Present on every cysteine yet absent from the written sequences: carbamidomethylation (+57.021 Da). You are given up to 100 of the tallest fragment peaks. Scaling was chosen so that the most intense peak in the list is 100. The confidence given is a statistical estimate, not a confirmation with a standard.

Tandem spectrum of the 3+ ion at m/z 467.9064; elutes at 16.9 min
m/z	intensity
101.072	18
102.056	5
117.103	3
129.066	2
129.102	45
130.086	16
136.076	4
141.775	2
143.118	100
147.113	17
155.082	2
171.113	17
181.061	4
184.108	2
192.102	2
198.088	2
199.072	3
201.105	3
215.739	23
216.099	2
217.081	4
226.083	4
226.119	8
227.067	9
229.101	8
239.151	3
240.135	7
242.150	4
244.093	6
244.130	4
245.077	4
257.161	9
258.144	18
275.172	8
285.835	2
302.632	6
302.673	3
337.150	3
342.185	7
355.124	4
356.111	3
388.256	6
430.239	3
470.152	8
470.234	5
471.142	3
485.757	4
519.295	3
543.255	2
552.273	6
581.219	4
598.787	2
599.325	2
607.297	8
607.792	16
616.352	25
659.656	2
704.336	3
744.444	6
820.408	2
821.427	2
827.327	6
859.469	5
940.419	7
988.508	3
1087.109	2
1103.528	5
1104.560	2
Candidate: AVQDEDKPMIQK 99%
Modified residues: none | Molecular formula: C59H100N16O21S | Bond coverage: 10 of 11 | Observed mass: 1400.697 Da
Peak assignments: 143.118 is a2; 129.102 is y1-H2O; 616.352 is y5; 101.072 is Imm-Q; 258.144 is y2-NH3; 147.113 is y1; 171.113 is b2; 607.792 is y10-NH3++; 130.086 is y1-NH3; 257.161 is y2-H2O; 227.067 is DE-H2O internal; 229.101 is PM internal; 607.297 is y10-H2O++; 275.172 is y2; 342.185 is PMI internal; 388.256 is y3; 552.273 is y9++; 244.093 is QD internal; 744.444 is y6; 859.469 is y7; 102.056 is Imm-E; 242.150 is IQ internal; 245.077 is DE internal; 244.130 is DK internal; 217.081 is DE-CO internal; 485.757 is y8-H2O++; 430.239 is y7++; 519.295 is y4; 988.508 is y8; 201.105 is PM-CO internal; 599.325 is y5-NH3; 216.099 is QD-CO internal

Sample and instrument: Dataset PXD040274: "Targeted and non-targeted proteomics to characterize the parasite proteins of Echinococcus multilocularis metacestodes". The biological source of the sample is Echinococcus multilocularis. Conditions of this sample: material: metacestode vesicle tissue; method: nanoLC C18, Q Exactive, data-dependent label-free. Protease for the digest: trypsin. The method of fragmentation was HCD.